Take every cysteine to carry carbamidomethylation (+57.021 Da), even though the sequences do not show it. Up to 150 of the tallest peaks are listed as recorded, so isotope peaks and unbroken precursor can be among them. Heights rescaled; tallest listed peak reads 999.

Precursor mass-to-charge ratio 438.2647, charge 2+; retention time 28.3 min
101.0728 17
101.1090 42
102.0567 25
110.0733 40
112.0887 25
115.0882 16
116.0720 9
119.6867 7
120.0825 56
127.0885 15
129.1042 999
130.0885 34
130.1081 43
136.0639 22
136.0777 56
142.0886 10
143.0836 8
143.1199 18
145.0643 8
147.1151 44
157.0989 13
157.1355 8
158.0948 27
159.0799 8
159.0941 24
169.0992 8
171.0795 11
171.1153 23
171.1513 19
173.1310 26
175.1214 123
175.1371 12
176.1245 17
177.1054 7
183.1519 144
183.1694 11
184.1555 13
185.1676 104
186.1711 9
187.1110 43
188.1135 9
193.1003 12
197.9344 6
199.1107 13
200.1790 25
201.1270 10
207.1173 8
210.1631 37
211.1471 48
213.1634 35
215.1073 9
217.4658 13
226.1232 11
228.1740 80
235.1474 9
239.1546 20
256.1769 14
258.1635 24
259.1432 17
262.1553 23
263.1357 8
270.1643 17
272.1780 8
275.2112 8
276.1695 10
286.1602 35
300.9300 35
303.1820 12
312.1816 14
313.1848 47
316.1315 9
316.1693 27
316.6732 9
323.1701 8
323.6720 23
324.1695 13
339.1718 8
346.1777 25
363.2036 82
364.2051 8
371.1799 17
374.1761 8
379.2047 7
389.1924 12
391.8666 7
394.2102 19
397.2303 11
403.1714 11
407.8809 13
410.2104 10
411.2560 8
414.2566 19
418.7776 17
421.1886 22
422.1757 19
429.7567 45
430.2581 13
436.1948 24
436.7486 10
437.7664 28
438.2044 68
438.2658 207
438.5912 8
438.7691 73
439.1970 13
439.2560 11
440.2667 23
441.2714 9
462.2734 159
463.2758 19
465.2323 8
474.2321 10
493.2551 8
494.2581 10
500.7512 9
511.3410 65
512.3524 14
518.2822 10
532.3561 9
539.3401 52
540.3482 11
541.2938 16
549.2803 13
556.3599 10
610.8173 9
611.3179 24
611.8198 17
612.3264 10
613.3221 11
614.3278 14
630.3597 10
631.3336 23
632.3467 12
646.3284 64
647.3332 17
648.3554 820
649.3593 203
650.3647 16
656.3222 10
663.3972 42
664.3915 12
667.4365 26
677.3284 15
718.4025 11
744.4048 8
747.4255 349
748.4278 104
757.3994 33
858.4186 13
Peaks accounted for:
101.1090: a1
112.0887: R-NH3 immonium
158.0948: y1-NH3
159.0941: W immonium
169.0992: internal-VS-H2O
175.1214: y1
176.1245: y1 13C
187.1110: internal-VS
188.1135: internal-VS 13C
200.1790: a2
210.1631: b2-H2O
211.1471: b2-NH3
228.1740: b2
258.1635: internal-VW-CO
259.1432: y2-NH3
276.1695: y2
286.1602: internal-VW
316.1693: y5-NH3++
316.6732: y5-NH3++ 13C
346.1777: y3-NH3
363.2036: y3
364.2051: y3 13C
397.2303: b3-NH3
414.2566: b3
438.2658: prec++
438.7691: prec++ 13C
462.2734: y4
463.2758: y4 13C
631.3336: y5-NH3
648.3554: y5
649.3593: y5 13C
650.3647: y5 13C2
747.4255: y6
748.4278: y6 13C
Interpretation: KVWVSTR (0.99)
Modifications: none
Error: +14.1 ppm
Intensity explained: 46%
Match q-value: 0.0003
From protein: Large ribosomal subunit protein bL28 (rpmB, A0A1D2KXN7)
Protein positions: 46-52
Measured neutral mass: 874.515 Da
Order not shown by the fragments: none

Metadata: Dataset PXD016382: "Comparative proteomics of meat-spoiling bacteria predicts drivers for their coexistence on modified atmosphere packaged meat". Experimental condition: material: bacterial cells; medium: meat simulation medium; time: exponential growth phase. The protease here was trypsin. Note that the data were acquired on Q Exactive HF-X with HCD fragmentation.